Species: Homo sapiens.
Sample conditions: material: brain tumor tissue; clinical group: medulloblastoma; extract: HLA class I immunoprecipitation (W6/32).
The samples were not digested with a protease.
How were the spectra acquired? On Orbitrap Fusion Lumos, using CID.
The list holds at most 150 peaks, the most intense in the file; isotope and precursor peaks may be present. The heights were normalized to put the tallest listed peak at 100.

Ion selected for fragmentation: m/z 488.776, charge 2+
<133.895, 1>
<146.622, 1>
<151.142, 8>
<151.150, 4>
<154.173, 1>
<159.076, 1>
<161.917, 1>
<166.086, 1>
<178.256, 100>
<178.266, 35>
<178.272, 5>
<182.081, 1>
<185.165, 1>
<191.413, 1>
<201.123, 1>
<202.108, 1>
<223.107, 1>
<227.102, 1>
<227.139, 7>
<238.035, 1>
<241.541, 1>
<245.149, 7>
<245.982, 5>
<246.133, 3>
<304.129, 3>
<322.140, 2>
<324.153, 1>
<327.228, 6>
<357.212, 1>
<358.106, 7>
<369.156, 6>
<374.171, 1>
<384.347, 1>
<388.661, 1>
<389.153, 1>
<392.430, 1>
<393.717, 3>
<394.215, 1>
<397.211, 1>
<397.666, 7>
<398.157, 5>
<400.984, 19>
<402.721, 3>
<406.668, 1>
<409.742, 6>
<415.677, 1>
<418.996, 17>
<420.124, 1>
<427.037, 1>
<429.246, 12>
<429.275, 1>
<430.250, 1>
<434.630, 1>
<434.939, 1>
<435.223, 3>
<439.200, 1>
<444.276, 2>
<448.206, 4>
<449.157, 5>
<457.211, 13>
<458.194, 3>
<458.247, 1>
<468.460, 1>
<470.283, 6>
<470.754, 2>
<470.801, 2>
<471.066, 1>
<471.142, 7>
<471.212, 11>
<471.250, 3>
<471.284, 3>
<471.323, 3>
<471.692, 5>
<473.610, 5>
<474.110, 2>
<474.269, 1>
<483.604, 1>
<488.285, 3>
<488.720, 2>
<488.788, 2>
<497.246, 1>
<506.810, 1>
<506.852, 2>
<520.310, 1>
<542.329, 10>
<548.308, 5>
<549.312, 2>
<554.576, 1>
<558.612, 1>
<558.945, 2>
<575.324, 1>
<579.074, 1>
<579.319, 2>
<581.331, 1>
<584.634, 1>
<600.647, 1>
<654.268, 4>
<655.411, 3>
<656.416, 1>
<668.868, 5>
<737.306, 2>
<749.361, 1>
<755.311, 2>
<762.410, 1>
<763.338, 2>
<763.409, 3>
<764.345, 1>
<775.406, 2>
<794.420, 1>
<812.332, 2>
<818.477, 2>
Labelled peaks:
429.246	y4
542.329	y5
655.411	y6
818.477	y7
409.742	y7(2+)
159.076	b2
322.140	b3
435.223	b4
548.308	b5
304.129	b3-H2O
520.310	a5
430.250	y4 iso1
549.312	b5 iso1
656.416	y6 iso1
Proposed peptide: ASYLLPGQK - fairly high
Mods: none
Chemical formula: C45H73N11O13
Monoisotopic mass: 975.5389 Da
Share of listed intensity explained: 11%
Bonds covered: 4 of 8
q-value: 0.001
Source protein: Constitutive coactivator of peroxisome proliferator-activated receptor gamma (FAM120B, Q96EK7)
Position in protein: 302-310
Observed mass: 975.537 Da